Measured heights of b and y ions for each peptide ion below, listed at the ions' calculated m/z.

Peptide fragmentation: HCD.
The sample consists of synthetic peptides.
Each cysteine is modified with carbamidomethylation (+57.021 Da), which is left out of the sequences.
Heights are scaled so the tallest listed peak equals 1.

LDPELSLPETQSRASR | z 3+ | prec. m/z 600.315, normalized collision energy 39
m=175.119 h=0.177 = y1
m=229.118 h=0.088 = b2
m=262.151 h=0.023 = y2
m=288.664 h=0.009 = y5++
m=326.171 h=0.013 = b3
m=333.188 h=0.050 = y3
m=352.694 h=0.011 = y6++
m=403.217 h=0.220 = y7++
m=455.214 h=0.023 = b4
m=467.739 h=0.031 = y8++
m=516.265 h=1.000 = y9++
m=572.807 h=0.241 = y10++
m=576.321 h=0.011 = y5
m=616.323 h=0.703 = y11++
m=672.865 h=0.841 = y12++
m=704.380 h=0.016 = y6
m=737.386 h=0.461 = y13++
m=785.913 h=0.212 = y14++
m=805.427 h=0.031 = y7
m=843.426 h=0.010 = y15++
m=934.470 h=0.015 = y8
m=1031.523 h=0.150 = y9
m=1144.607 h=0.018 = y10
m=1231.639 h=0.012 = y11

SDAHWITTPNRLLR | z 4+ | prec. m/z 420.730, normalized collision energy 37
m=175.119 h=0.738 = y1
m=201.147 h=0.011 = y3++
m=203.066 h=0.129 = b2
m=256.833 h=0.018 = y6+++
m=274.103 h=0.020 = b3
m=279.198 h=0.020 = y4++
m=288.203 h=0.094 = y2
m=299.124 h=0.011 = b5++
m=336.219 h=0.060 = y5++
m=384.746 h=0.731 = y6++
m=401.287 h=0.135 = y3
m=411.162 h=0.225 = b4
m=435.269 h=0.222 = y7++
m=469.605 h=0.105 = y11+++
m=485.793 h=0.651 = y8++
m=542.335 h=0.699 = y9++
m=597.242 h=0.082 = b5
m=635.375 h=1.000 = y10++
m=671.431 h=0.022 = y5
m=703.904 h=0.047 = y11++
m=710.326 h=0.018 = b6
m=768.484 h=0.129 = y6
m=970.579 h=0.068 = y8
m=1083.663 h=0.016 = y9

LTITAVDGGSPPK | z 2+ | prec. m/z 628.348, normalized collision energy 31
m=147.113 h=0.315 = y1
m=215.139 h=0.835 = b2
m=244.166 h=0.167 = y2
m=341.218 h=1.000 = y3
m=428.250 h=0.080 = y4
m=429.271 h=0.089 = b4
m=485.272 h=0.058 = y5
m=500.308 h=0.049 = b5
m=521.282 h=0.085 = y11++
m=542.293 h=0.284 = y6
m=657.320 h=0.476 = y7
m=756.389 h=0.717 = y8
m=827.426 h=0.733 = y9
m=928.473 h=0.960 = y10
m=1041.557 h=0.414 = y11

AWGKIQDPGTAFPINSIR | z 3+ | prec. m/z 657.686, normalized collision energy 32
m=175.119 h=0.056 = y1
m=258.124 h=0.125 = b2
m=288.203 h=0.016 = y2
m=315.145 h=0.008 = b3
m=350.211 h=0.273 = y6++
m=375.235 h=0.021 = y3
m=400.208 h=0.007 = b7++
m=423.745 h=0.058 = y7++
m=443.240 h=0.015 = b4
m=477.246 h=0.009 = b9++
m=489.278 h=0.136 = y4
m=527.769 h=0.035 = b10++
m=556.324 h=0.038 = b5
m=563.288 h=0.031 = b11++
m=586.825 h=0.013 = y11++
m=602.362 h=0.098 = y5
m=636.822 h=0.008 = b12++
m=684.383 h=0.038 = b6
m=699.415 h=1.000 = y6
m=741.891 h=0.005 = b14++
m=799.410 h=0.125 = b7
m=846.483 h=0.232 = y7
m=857.468 h=0.035 = y16++
m=917.520 h=0.124 = y8
m=953.484 h=0.035 = b9
m=1018.568 h=0.030 = y9
m=1054.532 h=0.023 = b10
m=1075.589 h=0.024 = y10
m=1125.569 h=0.072 = b11
m=1172.642 h=0.037 = y11
m=1272.637 h=0.015 = b12
m=1287.669 h=0.008 = y12

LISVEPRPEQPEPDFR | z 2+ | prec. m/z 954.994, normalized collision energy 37
m=175.119 h=0.156 = y1
m=227.175 h=0.068 = b2
m=314.207 h=0.044 = b3
m=322.187 h=1.000 = y2
m=534.267 h=0.180 = y4
m=684.339 h=0.219 = y11++
m=760.362 h=0.052 = y6
m=795.472 h=0.038 = b7
m=888.421 h=0.042 = y7
m=1021.568 h=0.082 = b9
m=1114.516 h=0.090 = y9
m=1375.722 h=0.065 = b12
m=1587.801 h=0.333 = b14

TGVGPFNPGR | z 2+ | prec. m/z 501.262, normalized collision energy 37
m=159.076 h=0.337 = b2
m=175.119 h=0.124 = y1
m=232.140 h=0.018 = y2
m=258.145 h=0.062 = b3
m=295.656 h=0.004 = y5++
m=315.166 h=0.029 = b4
m=329.193 h=0.471 = y3
m=344.182 h=0.198 = y6++
m=372.693 h=0.056 = y7++
m=412.219 h=0.002 = b5
m=422.227 h=0.004 = y8++
m=443.236 h=0.314 = y4
m=590.305 h=0.341 = y5
m=687.357 h=0.464 = y6
m=744.379 h=1.000 = y7
m=843.447 h=0.065 = y8
m=900.469 h=0.038 = y9

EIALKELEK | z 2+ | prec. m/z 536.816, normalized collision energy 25
m=147.113 h=0.464 = y1
m=243.134 h=0.566 = b2
m=276.155 h=0.114 = y2
m=314.171 h=0.295 = b3
m=323.692 h=0.017 = y5++
m=342.700 h=0.002 = b6++
m=380.234 h=0.066 = y6++
m=389.239 h=0.109 = y3
m=415.753 h=1.000 = y7++
m=427.255 h=0.060 = b4
m=463.763 h=0.003 = b8++
m=472.295 h=0.468 = y8++
m=518.282 h=0.165 = y4
m=555.350 h=0.035 = b5
m=646.377 h=0.266 = y5
m=684.393 h=0.077 = b6
m=759.461 h=0.181 = y6
m=797.477 h=0.030 = b7
m=830.498 h=0.635 = y7
m=926.519 h=0.085 = b8
m=943.582 h=0.009 = y8

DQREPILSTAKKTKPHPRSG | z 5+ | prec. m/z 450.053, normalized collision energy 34
m=163.071 h=0.059 = y2
m=244.093 h=0.138 = b2
m=265.122 h=0.115 = b4++
m=277.146 h=0.052 = y5++
m=313.648 h=0.219 = b5++
m=319.172 h=0.052 = y3
m=325.672 h=0.209 = y6++
m=370.190 h=0.047 = b6++
m=379.228 h=0.060 = y10+++
m=400.194 h=0.167 = b3
m=402.907 h=0.125 = y11+++
m=416.225 h=0.755 = y4
m=436.590 h=0.210 = y12+++
m=440.243 h=0.128 = y8++
m=465.600 h=0.794 = y13+++
m=490.275 h=0.110 = b13+++
m=503.295 h=1.000 = y14+++
m=504.291 h=0.268 = y9++
m=529.237 h=0.486 = b4
m=540.990 h=0.071 = y15+++
m=553.284 h=0.136 = y5
m=568.338 h=0.239 = y10++
m=603.857 h=0.252 = y11++
m=616.355 h=0.063 = y17+++
m=626.289 h=0.196 = b5
m=650.337 h=0.561 = y6
m=654.381 h=0.253 = y12++
m=697.897 h=0.552 = y13++
m=739.373 h=0.074 = b6
m=754.439 h=0.178 = y14++
m=778.432 h=0.087 = y7
m=879.480 h=0.123 = y8
m=1007.574 h=0.047 = y9

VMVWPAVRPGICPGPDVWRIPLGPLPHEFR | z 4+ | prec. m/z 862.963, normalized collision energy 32
m=175.119 h=0.073 = y1
m=226.119 h=0.029 = y3++
m=229.119 h=0.012 = y5+++
m=231.116 h=0.554 = b2
m=294.648 h=0.007 = y4++
m=322.187 h=0.105 = y2
m=330.185 h=0.223 = b3
m=343.174 h=0.038 = y5++
m=476.754 h=0.011 = y8++
m=516.264 h=0.081 = b4
m=581.822 h=0.013 = y10++
m=588.289 h=0.011 = y4
m=613.317 h=0.010 = b5
m=643.688 h=0.010 = y16+++
m=685.342 h=0.059 = y5
m=695.046 h=0.019 = y18+++
m=748.390 h=0.016 = y19+++
m=809.423 h=0.012 = b15++
m=858.988 h=0.121 = y14++
m=889.476 h=0.015 = y23+++
m=916.502 h=0.017 = y15++
m=922.499 h=0.028 = y24+++
m=952.500 h=0.017 = y8
m=965.028 h=0.033 = y16++
m=978.529 h=1.000 = y26+++
m=993.539 h=0.020 = y17++
m=1040.555 h=0.252 = y27+++
m=1073.578 h=0.155 = y28+++
m=1117.258 h=0.016 = y29+++
m=1162.637 h=0.038 = y10
m=1255.660 h=0.034 = y22++

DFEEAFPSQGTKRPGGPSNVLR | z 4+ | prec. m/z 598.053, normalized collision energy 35
m=175.119 h=0.501 = y1
m=263.103 h=0.405 = b2
m=288.203 h=0.036 = y2
m=343.203 h=0.018 = y6++
m=387.271 h=0.017 = y3
m=392.145 h=0.073 = b3
m=448.751 h=0.013 = y9++
m=489.611 h=0.031 = y14+++
m=518.622 h=0.120 = y15+++
m=521.188 h=0.023 = b4
m=526.802 h=0.036 = y10++
m=550.973 h=1.000 = y16+++
m=590.849 h=0.053 = y11++
m=599.995 h=0.243 = y17+++
m=623.674 h=0.027 = y18+++
m=641.373 h=0.051 = y12++
m=669.884 h=0.267 = y13++
m=709.703 h=0.020 = y20+++
m=733.913 h=0.170 = y14++
m=777.429 h=0.344 = y15++
m=825.955 h=0.972 = y16++
m=896.495 h=0.050 = y9
m=899.490 h=0.086 = y17++
m=935.008 h=0.057 = y18++

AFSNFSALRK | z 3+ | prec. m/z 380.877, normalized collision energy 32
m=147.113 h=0.046 = y1
m=219.113 h=0.128 = b2
m=244.171 h=0.022 = y4++
m=287.687 h=0.030 = y5++
m=303.214 h=0.096 = y2
m=306.145 h=0.027 = b3
m=361.221 h=0.137 = y6++
m=416.298 h=0.201 = y3
m=418.243 h=0.059 = y7++
m=420.188 h=0.020 = b4
m=461.759 h=0.136 = y8++
m=487.335 h=0.501 = y4
m=535.293 h=0.028 = y9++
m=574.367 h=1.000 = y5
m=721.436 h=0.656 = y6
m=835.478 h=0.160 = y7
m=922.510 h=0.093 = y8

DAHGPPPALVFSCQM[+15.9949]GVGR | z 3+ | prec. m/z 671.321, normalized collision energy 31
m=175.119 h=0.139 = y1
m=232.140 h=0.431 = y2
m=288.132 h=0.064 = b6++
m=324.130 h=0.053 = b3
m=336.659 h=0.072 = b7++
m=372.177 h=0.135 = b8++
m=381.152 h=0.069 = b4
m=388.230 h=0.241 = y4
m=412.181 h=0.095 = y7++
m=428.719 h=0.300 = b9++
m=478.253 h=0.053 = b10++
m=529.231 h=0.085 = y9++
m=535.266 h=0.165 = y5
m=575.257 h=0.083 = b6
m=663.324 h=0.184 = y6
m=743.347 h=0.838 = b8
m=823.355 h=0.212 = y7
m=856.431 h=1.000 = b9
m=910.387 h=0.509 = y8
m=955.500 h=0.505 = b10
m=1057.455 h=0.495 = y9
m=1102.568 h=0.109 = b11
m=1156.524 h=0.090 = y10

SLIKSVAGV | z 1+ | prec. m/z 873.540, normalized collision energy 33
m=118.086 h=0.013 = y1
m=175.108 h=0.018 = y2
m=201.123 h=1.000 = b2
m=246.145 h=0.114 = y3
m=314.207 h=0.482 = b3
m=345.213 h=0.018 = y4
m=432.245 h=0.034 = y5
m=442.302 h=0.240 = b4
m=529.334 h=0.942 = b5
m=560.340 h=0.642 = y6
m=628.403 h=0.334 = b6
m=673.424 h=0.143 = y7
m=699.440 h=0.306 = b7
m=756.461 h=0.054 = b8